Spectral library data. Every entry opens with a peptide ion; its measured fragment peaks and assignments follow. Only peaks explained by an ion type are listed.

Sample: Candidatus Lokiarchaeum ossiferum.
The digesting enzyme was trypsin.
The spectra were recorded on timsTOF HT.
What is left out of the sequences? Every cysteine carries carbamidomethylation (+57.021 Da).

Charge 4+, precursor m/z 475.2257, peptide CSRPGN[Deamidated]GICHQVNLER
758.412 : 9999 "y6"
630.356 : 9896 "y5"
895.473 : 4648 "y7"
387.142 : 3752 "b3-17"
741.387 : 3679 "y6-17"
730.292 : 3596 "b7"
613.306 : 3344 "y10^2+"
448.236 : 3308 "y7^2+"
531.285 : 3286 "y4"
528.257 : 2099 "y8^2+"
579.954 : 2059 "y15^3+"
541.217 : 1899 "b5-17"
370.705 : 1820 "y6-18^2+"
604.794 : 1557 "y10-17^2+"
550.945 : 1468 "y14^3+"
404.166 : 1450 "b3"
570.733 : 1378 "b10^2+"
843.374 : 1240 "b8"
417.250 : 1209 "y3"
519.250 : 1209 "y8-18^2+"
514.259 : 953 "y4-17"
662.314 : 836 "y11-17^2+"
826.355 : 815 "b8-17"
Match confidence: strong

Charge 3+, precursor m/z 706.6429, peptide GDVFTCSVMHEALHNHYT
850.372 : 9999 "y14^2+"
923.906 : 8280 "y15^2+"
799.847 : 4199 "y13^2+"
719.831 : 2395 "y12^2+"
616.273 : 2099 "y15^3+"
272.122 : 1853 "b3"
915.402 : 1621 "y15-17^2+"
700.640 : 1490 "parent-18^3+"
649.297 : 1351 "y16^3+"
791.338 : 1279 "y13-17^2+"
841.865 : 1238 "y14-17^2+"
790.843 : 1209 "y13-18^2+"
671.289 : 1202 "y5"
973.440 : 1076 "y16^2+"
420.189 : 1047 "y3"
520.240 : 913 "b5"
626.779 : 902 "y10^2+"
841.368 : 887 "b15-17^2+"
914.902 : 871 "y15-18^2+"
784.365 : 826 "y6"
534.233 : 810 "y4"
391.197 : 715 "a4"
855.410 : 696 "y7"
419.191 : 682 "b4"
984.455 : 630 "y8"
1121.515 : 574 "y9"
918.404 : 489 "b16^2+"
561.261 : 428 "y9^2+"
492.243 : 391 "a5"
502.227 : 374 "b5-18"
676.311 : 358 "y11^2+"
1252.552 : 335 "y10"
401.177 : 254 "b4-18"
Match confidence: very strong